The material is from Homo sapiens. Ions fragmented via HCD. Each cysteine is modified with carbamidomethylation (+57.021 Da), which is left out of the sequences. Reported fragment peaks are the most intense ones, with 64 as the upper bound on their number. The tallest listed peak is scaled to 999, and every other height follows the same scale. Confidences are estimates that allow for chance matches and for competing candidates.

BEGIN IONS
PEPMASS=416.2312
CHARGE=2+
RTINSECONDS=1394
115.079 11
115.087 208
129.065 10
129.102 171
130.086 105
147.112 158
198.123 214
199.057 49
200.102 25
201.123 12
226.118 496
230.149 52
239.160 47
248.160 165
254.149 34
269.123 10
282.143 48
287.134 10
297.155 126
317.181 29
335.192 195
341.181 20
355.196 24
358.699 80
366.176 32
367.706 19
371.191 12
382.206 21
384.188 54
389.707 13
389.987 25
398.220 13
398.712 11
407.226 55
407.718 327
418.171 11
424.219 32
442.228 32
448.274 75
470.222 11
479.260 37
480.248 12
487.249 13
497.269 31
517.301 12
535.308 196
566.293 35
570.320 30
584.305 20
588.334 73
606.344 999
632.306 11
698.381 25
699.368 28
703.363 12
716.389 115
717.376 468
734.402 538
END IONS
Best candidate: PQASLSTK, secure
Modifications: none | Elemental formula: C35H62N10O13 | Backbone bonds with an ion: 7 of 7 | Protein: Peroxisomal 2,4-dienoyl-CoA reductase [(3E)-enoyl-CoA-producing] (DECR2, Q9NUI1) | Protein positions: 223-230 | Protein's organism: Homo sapiens | Neutral mass: 830.448 Da | Order taken from the database: none
Fragment annotation: y1 = 147.112; y2 = 248.160; y3 = 335.192; y4 = 448.274; y5 = 535.308; y6 = 606.344; y7 = 734.402; y7++ = 367.706; b2 = 226.118; b3 = 297.155; b4 = 384.188; b5 = 497.269; b6 = 584.305; y1-H2O = 129.102; y1-NH3 = 130.086; y2-H2O = 230.149; y3-H2O = 317.181; y5-H2O = 517.301; y6-H2O = 588.334; y7-H2O = 716.389; y7-NH3 = 717.376; y7-H2O++ = 358.699; b4-H2O = 366.176; b5-H2O = 479.260; b5-NH3 = 480.248; b6-H2O = 566.293; a2 = 198.123; prec-H2O++ = 407.226; prec-NH3++ = 407.718; int QA = 200.102; int SL = 201.123; int QAS-H2O = 269.123; int QAS = 287.134